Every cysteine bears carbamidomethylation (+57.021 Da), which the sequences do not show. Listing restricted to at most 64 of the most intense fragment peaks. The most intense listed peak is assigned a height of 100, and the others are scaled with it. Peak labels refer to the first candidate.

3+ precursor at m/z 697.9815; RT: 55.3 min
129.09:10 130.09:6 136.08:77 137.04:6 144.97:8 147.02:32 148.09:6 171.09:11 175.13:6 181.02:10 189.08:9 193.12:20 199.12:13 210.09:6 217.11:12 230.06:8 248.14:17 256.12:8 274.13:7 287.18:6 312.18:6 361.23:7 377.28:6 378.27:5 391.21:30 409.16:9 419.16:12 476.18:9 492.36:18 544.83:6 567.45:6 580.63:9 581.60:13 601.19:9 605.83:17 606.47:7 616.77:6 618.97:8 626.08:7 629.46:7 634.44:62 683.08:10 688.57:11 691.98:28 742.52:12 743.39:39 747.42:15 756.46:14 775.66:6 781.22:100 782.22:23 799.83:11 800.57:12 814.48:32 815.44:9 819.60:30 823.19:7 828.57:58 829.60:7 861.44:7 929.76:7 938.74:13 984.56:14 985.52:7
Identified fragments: 147.02 -> y1 +K; 248.14 -> y2 +T; 361.23 -> y3 +I; 492.36 -> y4 +M; 629.46 -> y5 +H; 743.39 -> y6 +N; 814.48 -> y7 +A; 984.56 -> y9 +GI; 605.83 -> y11++ +PE; 634.44 -> y12++ +G; 756.46 -> y14++ +ED; 799.83 -> y15++ +S; 828.57 -> y16++ +G; 938.74 -> y18++ +GY; 217.11 -> b2 +ES; 274.13 -> b3 +G; 129.09 -> y1-H2O; 683.08 -> y13-H2O++; 747.42 -> y14-H2O++; 819.60 -> y16-H2O++; 199.12 -> b2-H2O; 256.12 -> b3-H2O; 419.16 -> b4-H2O; 476.18 -> b5-H2O; 189.08 -> a2; 409.16 -> a4; 136.08 -> Imm-Y; 815.44 -> y7 iso1; 985.52 -> y9 iso1
ID: ESGYGSEDGPEGIANHMITK
Certainty: confident, 99%
Close rivals: none in contention
Modified residues: none; Elemental formula: C87H134N24O34S; Theoretical neutral mass: 2090.9215 Da; Mass error: +0.6 ppm; Share of listed intensity explained: 57%; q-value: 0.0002; Neutral mass: 2090.923 Da; Order not shown by the fragments: E1-S2, E7-D8, P10-E11, G12-I13

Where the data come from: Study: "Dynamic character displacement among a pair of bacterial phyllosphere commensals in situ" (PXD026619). Species listed for the study: Rhizobium sp. Leaf68 and Sphingomonas sp. Leaf257. Two leaf commensal bacteria, Sphingomonas Leaf257 and Rhizobium Leaf68, were recovered from Arabidopsis phyllosphere after mono- or co-colonization and their proteomes compared. Growth on agar served as a reference to in planta conditions. The aim was to test whether co-occurrence shifts proteome allocation. The proteins were cleaved with trypsin. Precursors were fragmented using HCD; instrument: Orbitrap Fusion. Fragment masses are of low resolution, good to about 0.5 m/z.